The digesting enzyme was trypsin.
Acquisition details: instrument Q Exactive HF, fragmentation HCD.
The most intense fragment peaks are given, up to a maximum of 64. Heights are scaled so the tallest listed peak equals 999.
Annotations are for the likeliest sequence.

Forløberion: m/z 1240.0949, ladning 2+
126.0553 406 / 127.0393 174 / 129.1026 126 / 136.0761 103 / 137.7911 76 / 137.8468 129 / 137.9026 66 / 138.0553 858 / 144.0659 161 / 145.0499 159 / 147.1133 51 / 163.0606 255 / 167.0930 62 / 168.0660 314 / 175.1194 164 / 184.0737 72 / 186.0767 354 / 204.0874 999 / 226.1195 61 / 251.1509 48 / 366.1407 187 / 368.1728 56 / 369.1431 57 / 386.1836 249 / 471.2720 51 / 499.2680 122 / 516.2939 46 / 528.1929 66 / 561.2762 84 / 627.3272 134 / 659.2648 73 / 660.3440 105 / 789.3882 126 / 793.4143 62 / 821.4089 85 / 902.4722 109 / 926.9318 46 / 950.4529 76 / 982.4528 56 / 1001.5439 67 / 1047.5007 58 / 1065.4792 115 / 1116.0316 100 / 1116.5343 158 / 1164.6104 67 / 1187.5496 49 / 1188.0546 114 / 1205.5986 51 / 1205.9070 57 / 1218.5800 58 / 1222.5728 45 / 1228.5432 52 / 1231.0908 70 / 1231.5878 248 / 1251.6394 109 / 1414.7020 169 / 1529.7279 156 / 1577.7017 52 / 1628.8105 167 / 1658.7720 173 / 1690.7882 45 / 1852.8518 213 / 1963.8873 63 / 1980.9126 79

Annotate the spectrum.
175.1194 y1 +R, 561.2762 y5, 660.3440 y6 +V, 789.3882 y7 +E, 902.4722 y8 +I, 1001.5439 y9 +V, 1164.6104 y10 +Y, 1251.6394 y11 +S, 1414.7020 y12 +Y, 1529.7279 y13 +D, 1658.7720 y14 +E, 1852.8518 y15 +H[Carbamidomethyl], 926.9318 y15²⁺, 1980.9126 y16 +Q, 1047.5007 y17²⁺ +L, 1116.0316 y18²⁺ +H, 386.1836 b3 +FTH, 499.2680 b4 +L, 627.3272 b5 +Q, 821.4089 b6 +H[Carbamidomethyl], 950.4529 b7 +E, 1065.4792 b8 +D, 1228.5432 b9 +Y, 1577.7017 b12 +SYV, 1690.7882 b13 +I, 1963.8873 y16-NH3, 982.4528 y16-NH3²⁺, 368.1728 b3-H2O, 471.2720 a4, 793.4143 a6, 1231.0908 prec-H2O²⁺, 1231.5878 prec-NH3²⁺, 136.0761 imm(Y), 1116.5343 y18²⁺ isotope

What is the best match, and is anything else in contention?
- FTHLQH[Carbamidomethyl]EDYSYVIEVNNTGR - 0.90

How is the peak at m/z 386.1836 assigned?
The peak at m/z 386.1836 is b3: the first 3 residues (FTH), charge 1+.

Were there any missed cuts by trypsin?
None present.